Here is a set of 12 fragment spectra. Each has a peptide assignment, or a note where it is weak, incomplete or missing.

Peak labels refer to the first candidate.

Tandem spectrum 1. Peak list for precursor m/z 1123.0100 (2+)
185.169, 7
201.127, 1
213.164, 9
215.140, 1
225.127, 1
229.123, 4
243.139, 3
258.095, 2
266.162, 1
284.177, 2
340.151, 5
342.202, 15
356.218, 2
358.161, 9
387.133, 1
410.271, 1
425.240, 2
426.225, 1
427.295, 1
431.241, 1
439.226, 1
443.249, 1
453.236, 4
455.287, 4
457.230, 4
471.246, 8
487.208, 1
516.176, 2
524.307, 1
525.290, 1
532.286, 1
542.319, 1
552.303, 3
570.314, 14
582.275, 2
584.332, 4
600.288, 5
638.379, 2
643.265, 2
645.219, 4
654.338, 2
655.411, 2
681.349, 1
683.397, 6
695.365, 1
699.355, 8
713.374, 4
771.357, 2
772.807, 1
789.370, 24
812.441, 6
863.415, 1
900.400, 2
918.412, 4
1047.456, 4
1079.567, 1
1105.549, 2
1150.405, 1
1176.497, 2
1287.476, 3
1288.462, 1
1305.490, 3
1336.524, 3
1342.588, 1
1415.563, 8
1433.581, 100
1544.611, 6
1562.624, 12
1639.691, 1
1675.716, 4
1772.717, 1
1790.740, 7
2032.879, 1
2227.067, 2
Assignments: 431.241 -> y3; 532.286 -> y4; 789.370 -> y6; 918.412 -> y7; 1047.456 -> y8; 1176.497 -> y9; 1336.524 -> y10; 1433.581 -> y11; 1562.624 -> y12; 1675.716 -> y13; 1790.740 -> y14; 342.202 -> b3; 455.287 -> b4; 570.314 -> b5; 683.397 -> b6; 812.441 -> b7; 266.162 -> y2-18; 771.357 -> y6-18; 900.400 -> y7-18; 1415.563 -> y11-18; 1544.611 -> y12-18; 772.807 -> y12-18^2+; 1772.717 -> y14-18; 552.303 -> b5-18; 542.319 -> a5; 340.151 -> int. DLE-18; 358.161 -> int. DLE; 387.133 -> int. EPC(cam); 457.230 -> int. IDLD; 471.246 -> int. LDLE; 516.176 -> int. EPC(cam)E; 643.265 -> int. PC(cam)TFH; 645.219 -> int. PC(cam)EEE
Sequence: LIDLDLEPC(cam)EEEPC(cam)TFHK, probability 0.75 or something unlisted, probability 0.25

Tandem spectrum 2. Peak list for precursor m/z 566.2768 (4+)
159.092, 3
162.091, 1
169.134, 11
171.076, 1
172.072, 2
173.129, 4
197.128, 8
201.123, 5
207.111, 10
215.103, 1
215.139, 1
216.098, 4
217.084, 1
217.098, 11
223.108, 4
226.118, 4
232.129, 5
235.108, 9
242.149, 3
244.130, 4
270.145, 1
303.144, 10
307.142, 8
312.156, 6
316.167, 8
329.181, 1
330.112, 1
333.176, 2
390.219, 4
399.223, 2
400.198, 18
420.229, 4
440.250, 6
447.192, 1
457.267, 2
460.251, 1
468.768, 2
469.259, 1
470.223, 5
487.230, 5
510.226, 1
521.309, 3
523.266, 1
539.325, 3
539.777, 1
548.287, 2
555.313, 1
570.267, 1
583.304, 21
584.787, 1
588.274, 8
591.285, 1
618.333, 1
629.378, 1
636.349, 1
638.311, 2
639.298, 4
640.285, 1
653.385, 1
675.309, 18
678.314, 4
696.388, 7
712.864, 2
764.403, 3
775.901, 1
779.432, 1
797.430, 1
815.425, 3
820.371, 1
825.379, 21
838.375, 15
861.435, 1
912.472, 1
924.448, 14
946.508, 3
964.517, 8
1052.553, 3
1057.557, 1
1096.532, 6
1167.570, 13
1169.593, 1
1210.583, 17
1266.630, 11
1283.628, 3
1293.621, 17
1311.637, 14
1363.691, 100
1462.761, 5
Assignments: 303.144 -> y2; 400.198 -> y3; 487.230 -> y4; 588.274 -> y5; 675.309 -> y6; 838.375 -> y7; 523.266 -> b4; 636.349 -> b5; 764.403 -> b6; 964.517 -> b8; 548.287 -> b9^2+; 1210.583 -> b10; 1311.637 -> b11; 712.864 -> b12^2+; 570.267 -> y5-18; 820.371 -> y7-18; 618.333 -> b5-18; 946.508 -> b8-18; 539.777 -> b9-17^2+; 1293.621 -> b11-18; 329.181 -> int. LQS; 447.192 -> int. SLMD
Sequence: HKEQLQSLMDTLYSTSPHF, probability 0.99

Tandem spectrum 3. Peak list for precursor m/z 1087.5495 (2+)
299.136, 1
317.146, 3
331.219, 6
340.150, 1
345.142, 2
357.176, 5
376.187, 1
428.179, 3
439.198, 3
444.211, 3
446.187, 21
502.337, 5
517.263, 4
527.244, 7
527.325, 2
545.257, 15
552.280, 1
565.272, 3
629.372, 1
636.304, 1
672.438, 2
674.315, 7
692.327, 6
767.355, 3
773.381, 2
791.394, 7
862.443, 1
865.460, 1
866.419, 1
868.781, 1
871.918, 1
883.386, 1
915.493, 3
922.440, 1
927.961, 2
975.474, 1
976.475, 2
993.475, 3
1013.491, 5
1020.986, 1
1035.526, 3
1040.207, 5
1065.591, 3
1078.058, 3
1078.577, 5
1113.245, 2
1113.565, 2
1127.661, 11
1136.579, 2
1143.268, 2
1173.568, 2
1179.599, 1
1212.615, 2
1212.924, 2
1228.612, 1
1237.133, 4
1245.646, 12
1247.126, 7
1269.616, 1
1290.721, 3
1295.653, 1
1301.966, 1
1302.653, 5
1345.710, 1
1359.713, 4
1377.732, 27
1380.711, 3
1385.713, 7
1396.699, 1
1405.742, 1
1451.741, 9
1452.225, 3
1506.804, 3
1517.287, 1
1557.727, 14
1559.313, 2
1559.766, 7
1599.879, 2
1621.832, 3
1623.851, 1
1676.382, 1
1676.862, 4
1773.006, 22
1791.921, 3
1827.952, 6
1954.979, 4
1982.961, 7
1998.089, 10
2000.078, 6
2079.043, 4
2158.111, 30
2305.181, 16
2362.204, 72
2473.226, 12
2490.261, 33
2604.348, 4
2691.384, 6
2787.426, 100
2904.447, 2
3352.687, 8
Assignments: 502.337 -> y5; 672.438 -> y7; 1127.661 -> y11; 1290.721 -> y12; 1405.742 -> y13; 1506.804 -> y14; 1621.832 -> y15; 1791.921 -> y17; 1954.979 -> y18; 439.198 -> b4; 552.280 -> b5; 883.386 -> b8; 1078.058 -> parent-18^2+
Sequence: AFYGIDTDYPC(cam)VVAVGLGKK picked at isotope +1, probability 0.90

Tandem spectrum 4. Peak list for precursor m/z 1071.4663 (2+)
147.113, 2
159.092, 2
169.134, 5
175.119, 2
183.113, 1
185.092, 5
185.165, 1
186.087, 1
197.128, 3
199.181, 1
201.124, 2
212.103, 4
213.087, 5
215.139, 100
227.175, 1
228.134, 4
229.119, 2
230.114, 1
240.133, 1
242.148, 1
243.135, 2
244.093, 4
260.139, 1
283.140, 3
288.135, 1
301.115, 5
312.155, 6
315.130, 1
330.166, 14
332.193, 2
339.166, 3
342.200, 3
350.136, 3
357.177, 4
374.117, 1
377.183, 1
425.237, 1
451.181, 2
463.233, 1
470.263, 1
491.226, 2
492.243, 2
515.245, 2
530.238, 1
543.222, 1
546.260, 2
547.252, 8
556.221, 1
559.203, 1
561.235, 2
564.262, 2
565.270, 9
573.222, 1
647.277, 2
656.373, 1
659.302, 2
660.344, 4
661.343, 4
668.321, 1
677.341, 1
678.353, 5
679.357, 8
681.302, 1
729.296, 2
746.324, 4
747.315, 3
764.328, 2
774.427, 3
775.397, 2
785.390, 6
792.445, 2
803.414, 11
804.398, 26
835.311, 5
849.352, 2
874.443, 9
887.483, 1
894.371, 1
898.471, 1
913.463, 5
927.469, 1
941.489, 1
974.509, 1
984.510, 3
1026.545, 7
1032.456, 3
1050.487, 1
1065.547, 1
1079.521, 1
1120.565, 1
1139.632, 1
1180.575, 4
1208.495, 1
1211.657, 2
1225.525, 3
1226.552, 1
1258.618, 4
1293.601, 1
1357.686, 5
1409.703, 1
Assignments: 215.139 -> y2; 330.166 -> y3; 230.114 -> b3; 377.183 -> b4; 491.226 -> b5; 1225.525 -> b11; 197.128 -> y2-18; 312.155 -> y3-18; 212.103 -> b3-18; 561.235 -> b6-17; 746.324 -> b7-18; 747.315 -> b7-17; 894.371 -> b8-17; 1208.495 -> b11-17; 463.233 -> a5; 315.130 -> int. ENA; 374.117 -> int. EED; 159.092 -> imm. W
Sequence: ASAFNSWFENAEEDLTDPV, probability 0.90

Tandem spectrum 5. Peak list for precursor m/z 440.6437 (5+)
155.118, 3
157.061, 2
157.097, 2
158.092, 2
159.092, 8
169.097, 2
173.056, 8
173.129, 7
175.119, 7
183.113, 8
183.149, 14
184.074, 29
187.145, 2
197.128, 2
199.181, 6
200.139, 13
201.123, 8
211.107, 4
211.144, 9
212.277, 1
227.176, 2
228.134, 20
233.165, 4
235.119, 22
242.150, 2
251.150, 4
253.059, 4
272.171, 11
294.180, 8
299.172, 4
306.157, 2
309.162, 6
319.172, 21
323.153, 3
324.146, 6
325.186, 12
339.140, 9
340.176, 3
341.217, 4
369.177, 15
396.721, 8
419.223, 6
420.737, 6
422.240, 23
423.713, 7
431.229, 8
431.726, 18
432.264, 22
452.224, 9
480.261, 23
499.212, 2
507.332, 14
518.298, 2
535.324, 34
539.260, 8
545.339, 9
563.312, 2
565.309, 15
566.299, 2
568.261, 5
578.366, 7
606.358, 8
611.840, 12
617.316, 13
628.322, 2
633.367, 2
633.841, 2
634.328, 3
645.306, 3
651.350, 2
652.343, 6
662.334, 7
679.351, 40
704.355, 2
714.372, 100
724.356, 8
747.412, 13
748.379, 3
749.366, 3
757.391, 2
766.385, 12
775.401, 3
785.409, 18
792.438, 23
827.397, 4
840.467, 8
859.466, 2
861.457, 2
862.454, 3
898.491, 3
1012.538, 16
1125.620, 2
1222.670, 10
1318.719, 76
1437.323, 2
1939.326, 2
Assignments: 294.180 -> y2; 480.261 -> y3; 617.316 -> y4; 309.162 -> y4^2+; 714.372 -> y5; 785.409 -> y6; 898.491 -> y7; 1012.538 -> y8; 1125.620 -> y9; 563.312 -> y9^2+; 1222.670 -> y10; 611.840 -> y10^2+; 339.140 -> b3; 452.224 -> b4; 565.309 -> b5; 679.351 -> b6; 340.176 -> b6^2+; 792.438 -> b7; 396.721 -> b7^2+; 184.074 -> b2-18; 775.401 -> b7-17; 861.457 -> b8-18; 431.229 -> b8-18^2+; 431.726 -> b8-17^2+; 169.097 -> int. AP; 173.129 -> int. LS-28; 183.113 -> int. LS-18; 183.149 -> int. PL-28; 199.181 -> int. IL-28; 200.139 -> int. LN-28; 201.123 -> int. LS; 211.144 -> int. PL; 227.176 -> int. IL; 228.134 -> int. LN; 235.119 -> int. PH; 251.150 -> int. HI; 299.172 -> int. NLA; 306.157 -> int. APH; 324.146 -> int. HW; 325.186 -> int. PLN; 341.217 -> int. ILN; 422.240 -> int. PPLN; 535.324 -> int. PPLNL; 606.358 -> int. PPLNLA; 159.092 -> imm. W; 862.454 -> b8-18 iso1
Sequence: NSHILNLSPPLNLAPHWFK picked at isotope +1, probability 0.99

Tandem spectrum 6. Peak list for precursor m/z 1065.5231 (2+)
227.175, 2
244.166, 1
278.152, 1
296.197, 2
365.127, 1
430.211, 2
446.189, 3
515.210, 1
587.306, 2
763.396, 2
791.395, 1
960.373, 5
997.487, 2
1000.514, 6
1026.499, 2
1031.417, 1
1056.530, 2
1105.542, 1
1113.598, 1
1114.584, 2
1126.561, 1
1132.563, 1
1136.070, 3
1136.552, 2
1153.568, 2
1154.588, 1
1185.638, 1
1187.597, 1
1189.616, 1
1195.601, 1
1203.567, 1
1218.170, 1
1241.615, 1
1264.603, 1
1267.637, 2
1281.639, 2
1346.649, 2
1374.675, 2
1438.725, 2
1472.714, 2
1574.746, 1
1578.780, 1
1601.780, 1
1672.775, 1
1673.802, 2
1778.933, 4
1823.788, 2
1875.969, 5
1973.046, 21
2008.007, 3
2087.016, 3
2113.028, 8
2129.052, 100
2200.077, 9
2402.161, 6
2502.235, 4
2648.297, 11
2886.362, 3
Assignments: 1126.561 -> y10; 1346.649 -> y12; 1574.746 -> y14; 1672.775 -> y15-17; 1056.530 -> parent-18^2+
Sequence: (carb)-IVANDDLGYDEHSAEVLVK, probability 0.35 or something unlisted, probability 0.65

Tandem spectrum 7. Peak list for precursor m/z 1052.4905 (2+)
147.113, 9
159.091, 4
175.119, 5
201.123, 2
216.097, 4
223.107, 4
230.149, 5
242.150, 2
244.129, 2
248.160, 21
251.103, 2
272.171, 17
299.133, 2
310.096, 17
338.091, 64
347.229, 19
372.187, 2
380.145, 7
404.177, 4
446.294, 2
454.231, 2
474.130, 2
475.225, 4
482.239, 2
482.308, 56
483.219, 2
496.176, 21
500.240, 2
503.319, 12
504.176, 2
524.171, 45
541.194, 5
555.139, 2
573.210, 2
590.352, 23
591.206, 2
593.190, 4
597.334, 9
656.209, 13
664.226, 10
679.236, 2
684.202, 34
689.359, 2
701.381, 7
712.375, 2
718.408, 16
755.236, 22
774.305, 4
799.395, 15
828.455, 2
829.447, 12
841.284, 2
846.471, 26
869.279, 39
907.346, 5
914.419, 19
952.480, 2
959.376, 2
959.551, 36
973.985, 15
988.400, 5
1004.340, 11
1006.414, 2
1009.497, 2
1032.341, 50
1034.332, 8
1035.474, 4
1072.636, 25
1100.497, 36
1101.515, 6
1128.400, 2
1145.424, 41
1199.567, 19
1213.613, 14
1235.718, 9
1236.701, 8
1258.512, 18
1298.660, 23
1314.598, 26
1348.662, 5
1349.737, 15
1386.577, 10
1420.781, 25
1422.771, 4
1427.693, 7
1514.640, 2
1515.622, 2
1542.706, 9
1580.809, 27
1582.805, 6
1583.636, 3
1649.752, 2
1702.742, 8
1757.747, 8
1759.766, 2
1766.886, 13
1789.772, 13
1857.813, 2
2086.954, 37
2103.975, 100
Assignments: 147.113 -> y1; 248.160 -> y2; 347.229 -> y3; 446.294 -> y4; 503.319 -> y5; 590.352 -> y6; 718.408 -> y7; 846.471 -> y8; 959.551 -> y9; 1072.636 -> y10; 1349.737 -> y12; 1420.781 -> y13; 1580.809 -> y14; 1766.886 -> y15; 952.480 -> y16^2+; 338.091 -> b3; 524.171 -> b4; 684.202 -> b5; 755.236 -> b6; 869.279 -> b7; 1032.341 -> b8; 1145.424 -> b9; 1258.512 -> b10; 1386.577 -> b11; 1514.640 -> b12; 1757.747 -> b15; 230.149 -> y2-18; 701.381 -> y7-17; 828.455 -> y8-18; 829.447 -> y8-17; 1128.400 -> b9-17; 1583.636 -> b13-18; 310.096 -> a3; 496.176 -> a4; 656.209 -> a5; 841.284 -> a7; 2103.975 -> parent; 201.123 -> int. VT; 216.097 -> int. QS; 242.150 -> int. IQ; 244.129 -> int. SGV; 372.187 -> int. QSGV; 541.194 -> int. GHWC(cam); 159.091 -> imm. W
Sequence: C(pyrocam)GHWC(cam)ANYIIQQSGVVTK, probability 0.75 or something unlisted, probability 0.25

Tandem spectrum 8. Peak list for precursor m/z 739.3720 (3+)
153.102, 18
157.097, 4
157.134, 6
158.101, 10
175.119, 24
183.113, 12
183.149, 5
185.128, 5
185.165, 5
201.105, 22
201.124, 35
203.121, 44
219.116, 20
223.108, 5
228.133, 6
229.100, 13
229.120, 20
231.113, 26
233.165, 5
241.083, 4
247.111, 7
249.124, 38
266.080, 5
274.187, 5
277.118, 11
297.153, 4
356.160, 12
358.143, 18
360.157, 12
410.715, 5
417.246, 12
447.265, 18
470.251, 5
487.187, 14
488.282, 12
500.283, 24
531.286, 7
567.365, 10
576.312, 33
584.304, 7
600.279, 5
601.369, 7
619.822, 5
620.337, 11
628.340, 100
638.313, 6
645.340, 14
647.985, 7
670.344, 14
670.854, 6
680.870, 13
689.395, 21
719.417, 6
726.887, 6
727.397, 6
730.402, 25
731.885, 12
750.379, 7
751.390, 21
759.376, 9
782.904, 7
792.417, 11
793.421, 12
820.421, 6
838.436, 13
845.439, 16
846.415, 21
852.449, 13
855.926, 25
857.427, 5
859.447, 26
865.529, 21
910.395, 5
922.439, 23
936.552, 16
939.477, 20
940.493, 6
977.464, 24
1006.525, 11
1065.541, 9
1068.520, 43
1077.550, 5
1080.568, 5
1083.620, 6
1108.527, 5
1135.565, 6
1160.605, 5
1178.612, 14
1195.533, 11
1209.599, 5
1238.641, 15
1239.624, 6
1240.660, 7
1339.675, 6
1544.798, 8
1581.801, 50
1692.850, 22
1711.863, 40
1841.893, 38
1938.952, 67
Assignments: 175.119 -> y1; 417.246 -> y3; 488.282 -> y4; 601.369 -> y5; 730.402 -> y6; 859.447 -> y7; 1006.525 -> y8; 1135.565 -> y9; 846.415 -> y14^2+; 638.313 -> b6; 751.390 -> b7; 838.436 -> b8; 1080.568 -> b10; 1209.599 -> b11; 820.421 -> b8-18; 183.149 -> a2
Sequence: IPPTDNISLEEFEELAIER picked at isotope +1, probability 0.90

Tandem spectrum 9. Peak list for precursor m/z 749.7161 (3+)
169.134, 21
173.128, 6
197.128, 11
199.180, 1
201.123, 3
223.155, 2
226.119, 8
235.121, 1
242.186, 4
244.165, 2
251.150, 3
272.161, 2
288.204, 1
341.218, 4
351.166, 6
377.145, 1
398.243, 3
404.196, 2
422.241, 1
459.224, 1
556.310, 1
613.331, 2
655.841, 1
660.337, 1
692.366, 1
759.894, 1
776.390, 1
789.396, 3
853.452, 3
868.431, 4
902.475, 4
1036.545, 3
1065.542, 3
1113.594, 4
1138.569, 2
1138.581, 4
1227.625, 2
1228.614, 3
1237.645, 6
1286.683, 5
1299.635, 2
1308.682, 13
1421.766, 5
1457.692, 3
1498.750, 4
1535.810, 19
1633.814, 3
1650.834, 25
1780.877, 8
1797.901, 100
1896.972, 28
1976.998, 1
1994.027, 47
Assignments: 244.165 -> y2; 341.218 -> y3; 398.243 -> y4; 868.431 -> y8; 1138.581 -> y10; 1237.645 -> y11; 1308.682 -> y12; 1421.766 -> y13; 759.894 -> y14^2+; 1633.814 -> y15; 1780.877 -> y16; 1976.998 -> y18; 351.166 -> b4-17
Sequence: NGVPVFDN(-nh3)LAVNRPC(cam)VNGPPK, probability 0.40 or N(-nh3)GVPVFDNLAVNRPC(cam)VNGPPK, probability 0.30 or something unlisted, probability 0.30

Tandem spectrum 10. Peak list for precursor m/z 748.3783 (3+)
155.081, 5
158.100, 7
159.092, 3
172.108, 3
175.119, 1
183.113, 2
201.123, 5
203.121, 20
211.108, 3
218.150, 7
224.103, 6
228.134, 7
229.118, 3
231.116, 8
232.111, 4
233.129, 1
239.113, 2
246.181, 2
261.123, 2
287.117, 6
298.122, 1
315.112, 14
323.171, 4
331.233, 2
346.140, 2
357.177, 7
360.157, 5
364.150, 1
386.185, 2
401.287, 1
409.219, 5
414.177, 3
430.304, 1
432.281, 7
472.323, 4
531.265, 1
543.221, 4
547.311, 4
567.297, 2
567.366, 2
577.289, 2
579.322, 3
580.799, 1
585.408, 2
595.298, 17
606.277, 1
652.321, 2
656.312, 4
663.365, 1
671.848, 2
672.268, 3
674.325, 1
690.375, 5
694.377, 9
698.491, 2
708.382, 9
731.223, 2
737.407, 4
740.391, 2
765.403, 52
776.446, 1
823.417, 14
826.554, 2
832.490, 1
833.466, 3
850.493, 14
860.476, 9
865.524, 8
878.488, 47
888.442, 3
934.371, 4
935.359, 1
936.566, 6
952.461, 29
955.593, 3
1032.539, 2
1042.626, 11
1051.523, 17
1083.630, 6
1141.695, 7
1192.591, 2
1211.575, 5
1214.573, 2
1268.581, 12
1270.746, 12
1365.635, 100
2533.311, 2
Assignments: no assignments
Sequence: unassigned

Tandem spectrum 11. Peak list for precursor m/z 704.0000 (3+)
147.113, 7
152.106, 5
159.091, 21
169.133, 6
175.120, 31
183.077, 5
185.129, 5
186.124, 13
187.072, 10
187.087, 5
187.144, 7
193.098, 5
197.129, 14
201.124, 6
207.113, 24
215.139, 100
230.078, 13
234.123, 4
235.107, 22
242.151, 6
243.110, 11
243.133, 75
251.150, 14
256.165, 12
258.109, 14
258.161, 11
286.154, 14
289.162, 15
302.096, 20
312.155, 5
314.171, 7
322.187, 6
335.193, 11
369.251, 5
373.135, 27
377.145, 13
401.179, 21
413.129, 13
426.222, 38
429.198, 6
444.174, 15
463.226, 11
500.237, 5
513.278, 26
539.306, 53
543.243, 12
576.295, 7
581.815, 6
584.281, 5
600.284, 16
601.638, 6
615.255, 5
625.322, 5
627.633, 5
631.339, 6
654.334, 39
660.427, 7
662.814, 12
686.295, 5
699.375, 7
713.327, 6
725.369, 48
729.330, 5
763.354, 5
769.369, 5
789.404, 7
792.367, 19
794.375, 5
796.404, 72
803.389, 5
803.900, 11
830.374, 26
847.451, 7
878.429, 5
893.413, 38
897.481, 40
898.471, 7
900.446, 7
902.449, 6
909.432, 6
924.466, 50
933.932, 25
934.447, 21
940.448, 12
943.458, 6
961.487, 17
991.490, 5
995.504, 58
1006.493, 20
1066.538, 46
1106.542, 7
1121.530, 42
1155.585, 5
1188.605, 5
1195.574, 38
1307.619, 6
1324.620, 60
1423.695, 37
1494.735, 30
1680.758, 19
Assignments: 175.120 -> y1; 289.162 -> y2; 426.222 -> y3; 539.306 -> y4; 654.334 -> y5; 725.369 -> y6; 796.404 -> y7; 924.466 -> y8; 995.504 -> y9; 1066.538 -> y10; 1195.574 -> y11; 1324.620 -> y12; 662.814 -> y12^2+; 1423.695 -> y13; 1494.735 -> y14; 933.932 -> y18^2+; 243.133 -> b2; 314.171 -> b3; 429.198 -> b4; 615.255 -> b6; 686.295 -> b7; 215.139 -> a2; 187.072 -> int. AD; 242.151 -> int. AAV; 251.150 -> int. IH; 258.109 -> int. DAA; 302.096 -> int. ADD; 373.135 -> int. ADDA
Sequence: LEADDAAVEEAAQAADIHNR picked at isotope +1, probability 0.99

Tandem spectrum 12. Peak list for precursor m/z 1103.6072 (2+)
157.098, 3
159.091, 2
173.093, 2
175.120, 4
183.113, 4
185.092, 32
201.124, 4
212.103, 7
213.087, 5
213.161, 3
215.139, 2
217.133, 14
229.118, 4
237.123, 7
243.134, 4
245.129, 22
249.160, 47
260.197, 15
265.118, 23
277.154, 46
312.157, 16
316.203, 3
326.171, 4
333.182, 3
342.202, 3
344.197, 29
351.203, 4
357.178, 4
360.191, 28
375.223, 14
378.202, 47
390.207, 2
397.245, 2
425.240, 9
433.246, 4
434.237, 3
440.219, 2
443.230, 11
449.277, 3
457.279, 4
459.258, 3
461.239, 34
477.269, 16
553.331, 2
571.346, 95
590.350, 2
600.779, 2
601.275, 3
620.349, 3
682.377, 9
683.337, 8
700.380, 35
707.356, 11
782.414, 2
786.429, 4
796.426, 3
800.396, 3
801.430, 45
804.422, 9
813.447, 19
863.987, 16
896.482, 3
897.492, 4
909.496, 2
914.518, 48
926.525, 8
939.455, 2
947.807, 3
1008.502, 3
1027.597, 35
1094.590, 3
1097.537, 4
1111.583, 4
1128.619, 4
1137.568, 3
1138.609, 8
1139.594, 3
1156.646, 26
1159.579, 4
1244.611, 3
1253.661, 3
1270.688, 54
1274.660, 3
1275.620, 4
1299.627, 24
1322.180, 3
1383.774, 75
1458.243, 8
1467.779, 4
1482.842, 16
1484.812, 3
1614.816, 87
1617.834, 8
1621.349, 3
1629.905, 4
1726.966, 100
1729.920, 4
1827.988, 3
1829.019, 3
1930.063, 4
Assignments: 260.197 -> y2; 375.223 -> y3; 571.346 -> y5; 700.380 -> y6; 801.430 -> y7; 914.518 -> y8; 1027.597 -> y9; 1156.646 -> y10; 1270.688 -> y11; 1383.774 -> y12; 1482.842 -> y13; 1629.905 -> y14; 1726.966 -> y15; 863.987 -> y15^2+; 277.154 -> b2; 378.202 -> b3; 553.331 -> y5-18; 682.377 -> y6-18; 897.492 -> y8-17; 1253.661 -> y11-17; 360.191 -> b3-18; 461.239 -> b4-18; 804.422 -> b7-18; 1274.660 -> b11-17; 1617.834 -> b14-17; 249.160 -> a2; 1094.590 -> parent-17^2+; 201.124 -> int. DL-28; 213.161 -> int. VL; 215.139 -> int. LT; 217.133 -> int. PF-28; 229.118 -> int. DL; 243.134 -> int. EL; 245.129 -> int. PF; 312.157 -> int. PVD; 326.171 -> int. EPV; 344.197 -> int. PFV; 357.178 -> int. LNE; 425.240 -> int. PVDL; 457.279 -> int. PFVL
Sequence: YLTTPFVLNELLTEPVDLK picked at isotope +1, probability 0.99

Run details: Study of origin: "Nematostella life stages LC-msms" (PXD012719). Sampled organism(s): Nematostella vectensis. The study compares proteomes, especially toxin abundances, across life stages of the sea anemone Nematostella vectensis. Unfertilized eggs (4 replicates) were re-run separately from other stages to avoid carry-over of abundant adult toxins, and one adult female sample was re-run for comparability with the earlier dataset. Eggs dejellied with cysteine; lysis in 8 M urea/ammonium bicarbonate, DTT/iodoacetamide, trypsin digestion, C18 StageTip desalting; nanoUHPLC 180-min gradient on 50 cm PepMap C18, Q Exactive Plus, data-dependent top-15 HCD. Protein digestion was performed with trypsin. Multiply charged fragments may be listed at their singly charged m/z, since the data were charge-deconvoluted.